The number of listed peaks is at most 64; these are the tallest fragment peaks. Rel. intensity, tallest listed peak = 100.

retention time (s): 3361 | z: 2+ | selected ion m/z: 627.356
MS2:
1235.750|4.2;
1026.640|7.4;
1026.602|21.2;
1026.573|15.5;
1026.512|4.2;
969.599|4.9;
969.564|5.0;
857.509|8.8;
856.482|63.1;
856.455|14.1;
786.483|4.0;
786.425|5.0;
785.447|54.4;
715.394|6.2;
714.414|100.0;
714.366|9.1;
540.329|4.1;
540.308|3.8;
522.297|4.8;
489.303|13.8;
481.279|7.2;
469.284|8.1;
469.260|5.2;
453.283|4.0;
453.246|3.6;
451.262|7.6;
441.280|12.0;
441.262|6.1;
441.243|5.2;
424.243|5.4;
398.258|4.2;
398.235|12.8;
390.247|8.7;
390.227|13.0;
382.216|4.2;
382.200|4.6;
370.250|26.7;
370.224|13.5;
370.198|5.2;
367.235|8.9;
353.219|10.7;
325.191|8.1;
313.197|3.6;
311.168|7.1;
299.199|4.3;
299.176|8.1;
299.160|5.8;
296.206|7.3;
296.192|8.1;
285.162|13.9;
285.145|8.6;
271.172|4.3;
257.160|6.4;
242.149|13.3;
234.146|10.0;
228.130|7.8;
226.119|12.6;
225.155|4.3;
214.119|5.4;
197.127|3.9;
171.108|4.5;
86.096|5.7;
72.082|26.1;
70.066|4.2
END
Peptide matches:
#1 AGVGLAAPQVGVSK, very high
Share of listed intensity explained: 63% | Taxon: Limosilactobacillus reuteri | Measured neutral mass: 1252.697 Da | Residues whose order the peaks leave open: A1-V3, P8-Q9, G11-V12, S13-K14
Fragment assignments:
mz,ion
234.15,y_2+
390.23,y_4+
489.30,y_5+
714.41,y_7+
785.45,y_8+
856.48,y_9+
969.56,y_10+
1026.60,y_11+
228.13,b_3+
285.16,b_4+
398.24,b_5+
469.28,b_6+
540.31,b_7+
451.26,b_6-H2O+
522.30,b_7-H2O+
257.16,a_4+
441.28,a_6+
171.11,int GL
214.12,int GVG
226.12,int PQ
242.15,int GLA
353.22,int LAAP
382.20,int PQVG
481.28,int PQVGV
70.07,immonium P
72.08,immonium V
86.10,immonium L/I

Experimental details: The sample: organism: Lactobacillus reuteri; strain: ATCC 23272; material: cell pellet; time: 60 h growth; medium: MRS broth, anaerobic. Proteins were subjected to digestion with trypsin. MS instrument: TripleTOF 5600.